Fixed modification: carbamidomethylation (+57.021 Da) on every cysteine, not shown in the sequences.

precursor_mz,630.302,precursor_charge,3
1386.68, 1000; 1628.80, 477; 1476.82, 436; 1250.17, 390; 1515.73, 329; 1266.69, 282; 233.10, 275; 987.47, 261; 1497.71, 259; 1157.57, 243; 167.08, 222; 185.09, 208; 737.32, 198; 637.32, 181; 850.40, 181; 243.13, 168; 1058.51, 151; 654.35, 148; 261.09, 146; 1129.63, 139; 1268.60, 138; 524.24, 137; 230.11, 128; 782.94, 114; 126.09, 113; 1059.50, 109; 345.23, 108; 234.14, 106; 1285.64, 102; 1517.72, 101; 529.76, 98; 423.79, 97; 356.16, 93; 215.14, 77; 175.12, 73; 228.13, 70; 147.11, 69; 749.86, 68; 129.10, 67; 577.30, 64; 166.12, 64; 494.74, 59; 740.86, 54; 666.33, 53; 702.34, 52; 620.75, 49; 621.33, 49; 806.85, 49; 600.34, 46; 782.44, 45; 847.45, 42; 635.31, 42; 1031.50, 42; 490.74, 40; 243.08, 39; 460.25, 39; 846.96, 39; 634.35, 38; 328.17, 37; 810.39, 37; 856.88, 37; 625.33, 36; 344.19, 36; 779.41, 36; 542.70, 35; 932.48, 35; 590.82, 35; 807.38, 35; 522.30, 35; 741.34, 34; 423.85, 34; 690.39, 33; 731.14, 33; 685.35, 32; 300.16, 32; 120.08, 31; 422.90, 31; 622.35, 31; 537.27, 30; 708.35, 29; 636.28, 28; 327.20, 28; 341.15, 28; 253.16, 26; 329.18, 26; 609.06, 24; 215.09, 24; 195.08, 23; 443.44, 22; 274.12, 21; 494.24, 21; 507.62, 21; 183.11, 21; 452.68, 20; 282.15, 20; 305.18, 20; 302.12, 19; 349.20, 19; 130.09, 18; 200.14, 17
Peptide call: EMLETQVAHLCSQQSK
Probability correct: 99%
Could also be: none close
Modified residues: only the fixed ones | Elemental formula: C77H129N23O28S2 | Theoretical neutral mass: 1887.8819 Da | Matched intensity: 51% | Backbone bonds with an ion: 12 of 15 | Source protein: Centromere protein F (CENPF, P49454) | Organism: Homo sapiens | Observed mass: 1887.884 Da | Residues whose order the peaks leave open: E1-M2, S12-Q14
Matched peaks: 147.11 (y1) | 234.14 (y2) | 577.30 (y5) | 737.32 (y6) | 850.40 (y7) | 987.47 (y8) | 494.24 (y8^2) | 1058.51 (y9) | 529.76 (y9^2) | 1157.57 (y10) | 1285.64 (y11) | 1386.68 (y12) | 1515.73 (y13) | 1628.80 (y14) | 261.09 (b2) | 129.10 (y1-18) | 130.09 (y1-17) | 344.19 (y3-18) | 1268.60 (y11-17) | 1497.71 (y13-18) | 749.86 (y13-17^2) | 243.08 (b2-18) | 356.16 (b3-18) | 233.10 (a2) | 200.14 (internal QV-28) | 215.14 (internal LE-28) | 228.13 (internal QV) | 230.11 (internal TQ) | 243.13 (internal LE) | 329.18 (internal TQV)

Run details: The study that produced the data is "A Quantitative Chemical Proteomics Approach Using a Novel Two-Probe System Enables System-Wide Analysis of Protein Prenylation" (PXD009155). Species listed for the study: Homo sapiens and Mus musculus. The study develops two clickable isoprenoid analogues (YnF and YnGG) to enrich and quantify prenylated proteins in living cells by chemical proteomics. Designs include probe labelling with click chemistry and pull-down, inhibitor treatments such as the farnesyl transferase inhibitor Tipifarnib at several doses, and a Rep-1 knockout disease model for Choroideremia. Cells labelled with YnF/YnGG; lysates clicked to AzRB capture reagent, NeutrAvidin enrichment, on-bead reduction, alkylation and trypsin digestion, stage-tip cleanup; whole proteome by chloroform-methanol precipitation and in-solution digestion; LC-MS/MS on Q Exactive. Proteolysis: trypsin. Instrument: Q Exactive.